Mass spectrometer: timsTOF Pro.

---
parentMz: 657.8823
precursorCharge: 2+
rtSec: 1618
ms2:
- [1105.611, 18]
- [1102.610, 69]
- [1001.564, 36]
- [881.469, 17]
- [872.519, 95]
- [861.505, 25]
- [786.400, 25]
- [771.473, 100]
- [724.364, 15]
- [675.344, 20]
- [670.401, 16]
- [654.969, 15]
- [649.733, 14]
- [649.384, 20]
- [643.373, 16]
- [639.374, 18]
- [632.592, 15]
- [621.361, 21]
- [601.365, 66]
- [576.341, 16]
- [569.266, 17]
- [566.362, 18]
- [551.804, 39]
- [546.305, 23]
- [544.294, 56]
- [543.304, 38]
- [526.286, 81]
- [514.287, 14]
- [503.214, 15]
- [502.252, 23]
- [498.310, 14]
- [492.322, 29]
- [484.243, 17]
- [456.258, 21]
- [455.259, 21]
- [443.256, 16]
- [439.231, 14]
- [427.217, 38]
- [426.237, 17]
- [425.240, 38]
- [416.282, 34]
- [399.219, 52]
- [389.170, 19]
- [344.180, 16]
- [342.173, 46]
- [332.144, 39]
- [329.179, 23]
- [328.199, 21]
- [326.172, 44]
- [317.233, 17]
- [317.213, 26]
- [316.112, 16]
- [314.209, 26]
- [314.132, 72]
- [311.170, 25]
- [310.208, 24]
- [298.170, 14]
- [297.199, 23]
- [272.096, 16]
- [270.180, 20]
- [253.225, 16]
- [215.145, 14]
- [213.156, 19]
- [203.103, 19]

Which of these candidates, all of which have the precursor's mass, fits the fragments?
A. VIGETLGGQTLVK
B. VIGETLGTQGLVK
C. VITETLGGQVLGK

VITETLGGQVLGK (C). Matched b and y ions per candidate: 5 for A, 6 for B and 12 for C.

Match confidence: high
Annotation: b2 at 213.156; internal VLG at 270.180; internal TET-18 at 314.132; b3 at 314.209; y3 at 317.213; internal ITE-18 at 326.172; internal TLGG at 329.179; internal TET at 332.144; internal ITE at 344.180; y4 at 416.282; b4-18 at 425.240; b4 at 443.256; b5-18 at 526.286; y11-17^2 at 543.304; b5 at 544.294; y11^2 at 551.804; y6 at 601.365; b6-18 at 639.374; prec-17^2 at 649.384; y8 at 771.473; y9 at 872.519; b9-18 at 881.469; y10 at 1001.564; y11 at 1102.610